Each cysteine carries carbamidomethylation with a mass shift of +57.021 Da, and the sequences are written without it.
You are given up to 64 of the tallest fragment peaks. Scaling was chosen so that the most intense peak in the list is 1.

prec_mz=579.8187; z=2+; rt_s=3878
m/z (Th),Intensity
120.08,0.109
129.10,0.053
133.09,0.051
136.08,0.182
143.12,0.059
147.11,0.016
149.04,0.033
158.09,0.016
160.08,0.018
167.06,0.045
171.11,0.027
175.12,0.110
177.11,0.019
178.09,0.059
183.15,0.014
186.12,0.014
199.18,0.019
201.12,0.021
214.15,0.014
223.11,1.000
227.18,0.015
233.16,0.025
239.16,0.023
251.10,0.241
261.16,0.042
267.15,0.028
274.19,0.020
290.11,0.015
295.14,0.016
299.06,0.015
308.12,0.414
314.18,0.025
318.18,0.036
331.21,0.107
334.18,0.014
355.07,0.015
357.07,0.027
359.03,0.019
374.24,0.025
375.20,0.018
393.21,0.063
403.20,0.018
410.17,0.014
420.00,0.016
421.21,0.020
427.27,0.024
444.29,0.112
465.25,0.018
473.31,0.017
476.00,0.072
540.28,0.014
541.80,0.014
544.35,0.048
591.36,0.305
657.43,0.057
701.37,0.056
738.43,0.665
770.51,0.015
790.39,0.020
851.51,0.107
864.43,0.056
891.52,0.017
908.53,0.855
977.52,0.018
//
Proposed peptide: SYGLFFLGVR
Est. probability: 0.99
Modifications: none; Calculated monoisotopic mass: 1157.6233 Da; Precursor mass error: -0.4 ppm; Bonds covered: 8 of 9; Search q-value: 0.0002; Protein match: GEO13367p1 (Tom6, Q6IGW6); Residues: 26-35; Organism: Drosophila melanogaster; Order not fixed by the main ion series: S1-Y2
Ions assigned: 120.08: Imm-F, 136.08: Imm-Y, 143.12: int(GL-CO), 158.09: y1-NH3, 171.11: int(GL), 175.12: y1, 223.11: a2, 233.16: int(LF-CO), 251.10: b2, 261.16: int(LF), 267.15: int(FF-CO), 274.19: y2, 290.11: b3-H2O, 295.14: int(FF), 308.12: b3, 314.18: y3-NH3, 318.18: int(GLF), 331.21: y3, 334.18: int(YGL), 393.21: a4, 403.20: b4-H2O, 421.21: b4, 427.27: y4-NH3, 444.29: y4, 465.25: int(GLFF), 591.36: y5, 738.43: y6, 851.51: y7, 908.53: y8

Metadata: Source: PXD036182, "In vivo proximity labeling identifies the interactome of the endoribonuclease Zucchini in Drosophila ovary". The origin of the sample is Drosophila melanogaster. Recorded for this sample: material: ovary; extract: streptavidin-enriched biotinylated peptides. Digestion of the proteins employed trypsin. Measured on Orbitrap Eclipse (HCD).